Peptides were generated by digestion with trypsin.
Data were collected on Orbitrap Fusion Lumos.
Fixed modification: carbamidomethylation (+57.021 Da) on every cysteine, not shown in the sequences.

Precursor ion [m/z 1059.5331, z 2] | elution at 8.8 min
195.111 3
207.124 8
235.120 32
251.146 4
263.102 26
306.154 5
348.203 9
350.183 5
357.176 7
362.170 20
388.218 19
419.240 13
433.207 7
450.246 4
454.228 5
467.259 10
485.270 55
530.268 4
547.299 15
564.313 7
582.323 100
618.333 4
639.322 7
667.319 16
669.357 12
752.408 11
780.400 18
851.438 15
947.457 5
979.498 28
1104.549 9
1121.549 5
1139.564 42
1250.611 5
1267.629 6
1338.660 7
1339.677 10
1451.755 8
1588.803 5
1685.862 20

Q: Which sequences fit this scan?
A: DFVAPHLAQPTGSQSPPPGSK (very high)

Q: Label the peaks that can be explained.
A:
582.32  y6
485.27  y5
1139.56  y12
235.12  int. PH
979.50  b9
263.10  b2
1685.86  y17
362.17  b3
388.22  y4
780.40  b7
667.32  b6
851.44  b8
547.30  int. PHLAQ
419.24  int. APHL
669.36  y7
752.41  a7
467.26  y5-H2O
348.20  int. PHL
207.12  int. PH-CO
1451.76  y15
564.31  y6-H2O
433.21  b4
639.32  a6
1338.66  y14
1267.63  y13
1121.55  y12-H2O
1588.80  y16
306.15  int. APH
450.25  int. HLAQ
195.11  int. PP